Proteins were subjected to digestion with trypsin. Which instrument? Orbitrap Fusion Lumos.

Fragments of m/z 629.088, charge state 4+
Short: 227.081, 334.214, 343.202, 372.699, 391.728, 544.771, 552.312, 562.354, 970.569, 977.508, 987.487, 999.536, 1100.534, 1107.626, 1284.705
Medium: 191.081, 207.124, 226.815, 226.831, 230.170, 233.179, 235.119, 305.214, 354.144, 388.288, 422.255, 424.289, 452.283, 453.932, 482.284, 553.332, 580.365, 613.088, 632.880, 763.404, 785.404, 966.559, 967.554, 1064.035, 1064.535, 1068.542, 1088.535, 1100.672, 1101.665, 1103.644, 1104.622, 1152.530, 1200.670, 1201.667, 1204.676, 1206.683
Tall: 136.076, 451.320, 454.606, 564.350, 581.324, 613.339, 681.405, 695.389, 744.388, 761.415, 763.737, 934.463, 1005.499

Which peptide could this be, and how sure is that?
[TMTpro]-FEYW[Trp->Kynurenin]AM[Oxidation]PHK[TMTpro]DEK[TMTpro]
Est. probability: 0.90
Other candidates: none close

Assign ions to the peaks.
451.320 (y1) | 580.365 (y2) | 695.389 (y3) | 564.350 (y4(2+)) | 632.880 (y5(2+)) | 422.255 (y5(3+)) | 681.405 (y6(2+)) | 454.606 (y6(3+)) | 452.283 (b1) | 581.324 (b2) | 744.388 (b3) | 934.463 (b4) | 1005.499 (b5) | 1152.530 (b6) | 562.354 (y2-H2O) | 987.487 (b5-H2O) | 1088.535 (b6-CH4SO) | 424.289 (a1) | 553.332 (a2) | 977.508 (a5) | 613.088 (precursor-CH4SO(4+)) | 207.124 (PH-CO internal) | 235.119 (PH internal) | 354.144 (YW[Trp->Kynurenin] internal) | 136.076 (imm. Y) | 305.214 (intact tag) | 613.339 (precursor-CH4SO(4+) M+1)

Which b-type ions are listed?
b1, b2, b3, b4, b5 and b6.